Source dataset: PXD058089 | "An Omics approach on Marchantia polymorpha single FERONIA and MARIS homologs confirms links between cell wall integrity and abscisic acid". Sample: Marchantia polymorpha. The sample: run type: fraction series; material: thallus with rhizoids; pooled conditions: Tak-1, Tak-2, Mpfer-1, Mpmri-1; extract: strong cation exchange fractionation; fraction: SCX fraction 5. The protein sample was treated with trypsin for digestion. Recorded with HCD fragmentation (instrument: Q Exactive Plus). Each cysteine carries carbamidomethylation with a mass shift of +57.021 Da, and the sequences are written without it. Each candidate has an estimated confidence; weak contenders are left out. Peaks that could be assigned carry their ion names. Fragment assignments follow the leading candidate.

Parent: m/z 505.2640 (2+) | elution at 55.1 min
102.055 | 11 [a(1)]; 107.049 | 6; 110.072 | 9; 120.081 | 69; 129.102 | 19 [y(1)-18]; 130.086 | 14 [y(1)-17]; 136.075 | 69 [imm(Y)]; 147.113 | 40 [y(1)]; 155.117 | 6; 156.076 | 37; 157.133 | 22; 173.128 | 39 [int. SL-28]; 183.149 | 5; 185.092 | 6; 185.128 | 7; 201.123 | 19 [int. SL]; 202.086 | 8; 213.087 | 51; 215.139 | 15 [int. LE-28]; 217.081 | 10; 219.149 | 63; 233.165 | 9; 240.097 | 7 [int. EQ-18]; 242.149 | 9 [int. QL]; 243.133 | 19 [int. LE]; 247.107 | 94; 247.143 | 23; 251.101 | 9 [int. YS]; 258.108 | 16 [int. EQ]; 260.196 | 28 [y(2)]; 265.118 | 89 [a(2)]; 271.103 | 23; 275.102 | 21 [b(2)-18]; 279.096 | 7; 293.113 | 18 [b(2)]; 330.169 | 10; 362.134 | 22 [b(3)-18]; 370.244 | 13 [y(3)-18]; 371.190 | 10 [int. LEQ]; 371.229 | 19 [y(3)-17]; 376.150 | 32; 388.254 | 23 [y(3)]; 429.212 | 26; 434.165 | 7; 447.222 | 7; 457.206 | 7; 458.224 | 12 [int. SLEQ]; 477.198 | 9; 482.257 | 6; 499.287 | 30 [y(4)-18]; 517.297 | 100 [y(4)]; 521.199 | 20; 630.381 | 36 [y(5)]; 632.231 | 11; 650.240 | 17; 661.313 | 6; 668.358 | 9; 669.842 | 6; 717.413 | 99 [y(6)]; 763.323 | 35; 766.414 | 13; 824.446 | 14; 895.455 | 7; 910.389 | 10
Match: EYSLEQLK
How sure: 99%
Modified residues: none | Chemical formula: C45H72N10O16 | Precursor error: +0.7 ppm | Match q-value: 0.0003 | Organism: Marchantia polymorpha | Precursor neutral mass: 1008.513 Da | Order taken from the database: E1-Y2